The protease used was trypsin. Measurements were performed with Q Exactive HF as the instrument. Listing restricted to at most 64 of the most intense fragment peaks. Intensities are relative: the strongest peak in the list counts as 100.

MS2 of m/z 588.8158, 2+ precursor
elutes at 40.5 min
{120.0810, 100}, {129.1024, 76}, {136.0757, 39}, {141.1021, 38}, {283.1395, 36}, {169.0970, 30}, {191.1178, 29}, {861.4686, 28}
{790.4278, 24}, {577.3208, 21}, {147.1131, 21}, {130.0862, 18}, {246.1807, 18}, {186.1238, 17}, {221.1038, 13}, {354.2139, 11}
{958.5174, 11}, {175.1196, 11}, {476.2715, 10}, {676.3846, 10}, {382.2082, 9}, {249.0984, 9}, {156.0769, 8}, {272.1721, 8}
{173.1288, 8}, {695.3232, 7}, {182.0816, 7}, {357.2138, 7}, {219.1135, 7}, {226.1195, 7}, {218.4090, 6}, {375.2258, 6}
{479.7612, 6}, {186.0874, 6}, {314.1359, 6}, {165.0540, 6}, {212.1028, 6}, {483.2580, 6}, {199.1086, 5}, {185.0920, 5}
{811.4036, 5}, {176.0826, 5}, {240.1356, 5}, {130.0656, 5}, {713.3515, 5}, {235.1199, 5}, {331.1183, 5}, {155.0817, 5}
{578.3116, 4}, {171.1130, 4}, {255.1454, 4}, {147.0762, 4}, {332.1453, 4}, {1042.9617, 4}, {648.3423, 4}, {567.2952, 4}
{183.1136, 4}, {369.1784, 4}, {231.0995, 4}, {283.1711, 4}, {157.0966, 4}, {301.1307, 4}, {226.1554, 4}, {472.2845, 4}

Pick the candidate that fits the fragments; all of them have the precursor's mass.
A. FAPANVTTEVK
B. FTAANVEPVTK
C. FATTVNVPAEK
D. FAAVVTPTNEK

Option A. b and y ions matched to peaks: 11 for A, 1 for B, 4 for C and 4 for D.

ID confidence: 0.99
Matched peaks: immonium F at 120.0810 | y(1)-H2O at 129.1024 | y(1)-NH3 at 130.0862 | y(1) at 147.1131 | a(2) at 191.1178 | b(2) at 219.1135 | APA internal at 240.1356 | y(2) at 246.1807 | PAN internal at 283.1395 | TTE-H2O internal at 314.1359 | TTE internal at 332.1453 | y(3)-H2O at 357.2138 | y(3) at 375.2258 | PANV internal at 382.2082 | y(4) at 476.2715 | y(9) 2+ at 479.7612 | PANVT internal at 483.2580 | y(5) at 577.3208 | y(6) at 676.3846 | y(7) at 790.4278 | y(8) at 861.4686 | y(9) at 958.5174